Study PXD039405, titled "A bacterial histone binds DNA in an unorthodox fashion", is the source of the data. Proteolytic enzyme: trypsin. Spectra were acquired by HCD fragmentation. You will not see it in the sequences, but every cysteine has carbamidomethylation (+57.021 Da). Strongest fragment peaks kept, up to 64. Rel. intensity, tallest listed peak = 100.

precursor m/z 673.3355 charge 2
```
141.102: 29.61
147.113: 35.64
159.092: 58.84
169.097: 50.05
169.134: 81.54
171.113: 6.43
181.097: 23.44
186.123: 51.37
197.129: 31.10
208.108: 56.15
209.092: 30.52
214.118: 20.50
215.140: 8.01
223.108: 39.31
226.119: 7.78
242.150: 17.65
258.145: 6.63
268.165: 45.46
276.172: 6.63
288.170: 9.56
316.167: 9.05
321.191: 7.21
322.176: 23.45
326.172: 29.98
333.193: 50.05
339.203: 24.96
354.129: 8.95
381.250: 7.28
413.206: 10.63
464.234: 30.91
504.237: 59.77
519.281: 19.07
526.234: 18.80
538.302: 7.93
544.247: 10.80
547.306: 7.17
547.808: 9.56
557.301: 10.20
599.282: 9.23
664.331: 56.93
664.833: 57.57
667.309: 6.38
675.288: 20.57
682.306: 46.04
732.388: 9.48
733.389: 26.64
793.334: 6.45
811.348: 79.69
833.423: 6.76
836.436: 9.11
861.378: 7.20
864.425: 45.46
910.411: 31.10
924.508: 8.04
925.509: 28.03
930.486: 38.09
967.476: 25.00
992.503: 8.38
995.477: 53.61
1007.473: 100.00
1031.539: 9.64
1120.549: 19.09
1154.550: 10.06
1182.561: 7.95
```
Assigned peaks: y1 (147.113), immonium W (159.092), PV-CO internal (169.134), PV internal (197.129), b2-H2O (208.108), b2-NH3 (209.092), b2 (226.119), y2-NH3 (316.167), b3-H2O (321.191), b3-NH3 (322.176), PVE internal (326.172), y2 (333.193), b3 (339.203), PVES internal (413.206), y3 (464.234), y8^2 (504.237), PVESM internal (544.247), parent-H2O^2 (664.331), parent-H2O^2 13C (664.833), PVESMM internal (675.288), y5 (682.306), b7-H2O (733.389), y6-H2O (793.334), y6 (811.348), b8-H2O (864.425), y7 (910.411), b9-H2O (995.477), y8 (1007.473), y9 (1120.549)
Interpretation: QPIPVESMMWK
Assignment confidence: 99%
Alternative assignments: none found
PTMs: none
Elemental formula: C61H96N14O16S2
Calculated mass: 1344.6570 Da
Mass error: -0.4 ppm
Intensity explained: 65%
Bonds covered: 8 of 10
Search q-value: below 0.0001
From protein: dCTP deaminase (B9G79_07150, A0A1Z3N7C0)
Residues: 165-175
Taxon: Bdellovibrio bacteriovorus
Order not fixed by the main ion series: Q1-P2, S7-M8
Probably co-isolated: NVPAVIYGAVTPTNVSVGEK (3+), giving b2 (214.118), y5 (519.281), y7 (732.388), y9 (930.486), y10 (1031.539)